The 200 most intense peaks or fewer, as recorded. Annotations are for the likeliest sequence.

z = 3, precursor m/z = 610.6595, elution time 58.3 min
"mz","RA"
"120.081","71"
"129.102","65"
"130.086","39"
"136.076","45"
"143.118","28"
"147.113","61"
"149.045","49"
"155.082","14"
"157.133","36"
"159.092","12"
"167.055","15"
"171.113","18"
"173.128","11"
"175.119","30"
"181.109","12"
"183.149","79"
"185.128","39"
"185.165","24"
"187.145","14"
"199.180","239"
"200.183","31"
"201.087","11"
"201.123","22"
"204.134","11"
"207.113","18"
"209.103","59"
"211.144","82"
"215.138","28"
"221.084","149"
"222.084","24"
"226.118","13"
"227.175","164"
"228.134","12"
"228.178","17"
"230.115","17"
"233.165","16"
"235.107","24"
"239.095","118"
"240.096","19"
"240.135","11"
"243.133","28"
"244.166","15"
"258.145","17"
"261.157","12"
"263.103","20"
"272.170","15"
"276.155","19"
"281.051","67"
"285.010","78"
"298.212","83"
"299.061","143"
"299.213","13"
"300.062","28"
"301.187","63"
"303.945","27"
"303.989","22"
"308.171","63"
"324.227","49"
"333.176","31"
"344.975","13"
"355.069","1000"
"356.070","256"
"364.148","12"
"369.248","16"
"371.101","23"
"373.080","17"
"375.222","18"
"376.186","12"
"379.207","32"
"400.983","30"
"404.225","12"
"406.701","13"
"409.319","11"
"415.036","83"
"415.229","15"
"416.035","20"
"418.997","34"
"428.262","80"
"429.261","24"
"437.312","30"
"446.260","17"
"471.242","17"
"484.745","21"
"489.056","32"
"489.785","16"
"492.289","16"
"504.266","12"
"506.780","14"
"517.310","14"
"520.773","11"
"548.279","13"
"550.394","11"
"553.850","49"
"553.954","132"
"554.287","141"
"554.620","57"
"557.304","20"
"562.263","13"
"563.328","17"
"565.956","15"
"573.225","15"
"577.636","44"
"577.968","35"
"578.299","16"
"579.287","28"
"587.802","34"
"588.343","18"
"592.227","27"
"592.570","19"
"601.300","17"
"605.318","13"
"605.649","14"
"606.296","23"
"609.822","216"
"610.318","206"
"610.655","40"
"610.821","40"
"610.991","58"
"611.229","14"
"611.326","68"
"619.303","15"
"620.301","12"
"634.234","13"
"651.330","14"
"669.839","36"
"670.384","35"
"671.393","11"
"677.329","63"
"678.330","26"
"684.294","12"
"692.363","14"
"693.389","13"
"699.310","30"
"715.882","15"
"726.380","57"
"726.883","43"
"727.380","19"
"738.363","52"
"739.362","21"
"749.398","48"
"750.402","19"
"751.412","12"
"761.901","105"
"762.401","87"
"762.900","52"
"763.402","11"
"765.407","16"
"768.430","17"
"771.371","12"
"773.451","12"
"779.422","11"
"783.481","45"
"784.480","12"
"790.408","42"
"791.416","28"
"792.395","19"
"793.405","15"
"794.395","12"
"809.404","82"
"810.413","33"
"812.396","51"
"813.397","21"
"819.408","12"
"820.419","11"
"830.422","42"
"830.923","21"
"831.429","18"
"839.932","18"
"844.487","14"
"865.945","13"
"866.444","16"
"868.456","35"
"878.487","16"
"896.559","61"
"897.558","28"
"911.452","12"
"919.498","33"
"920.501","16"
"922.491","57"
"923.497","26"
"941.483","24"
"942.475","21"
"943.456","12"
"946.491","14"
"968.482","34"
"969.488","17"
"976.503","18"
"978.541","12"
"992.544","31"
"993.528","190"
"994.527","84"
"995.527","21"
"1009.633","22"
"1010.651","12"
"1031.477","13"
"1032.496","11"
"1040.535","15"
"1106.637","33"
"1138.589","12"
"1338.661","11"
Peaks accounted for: no assignments
Suggested sequence: no reliable match
Neutral mass: 1828.957 Da

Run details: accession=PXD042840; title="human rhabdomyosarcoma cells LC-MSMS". The analysed material came from Homo sapiens. Experimental condition: strain: RD cell line; EV-A71 strain H; material: cells; medium: DMEM with 2% FBS; treatment: EV-A71 infection + vehicle (PBS); dose: MOI 0.01; time: 24 h. Digested with trypsin. Precursors were fragmented using HCD; instrument: Q Exactive HF.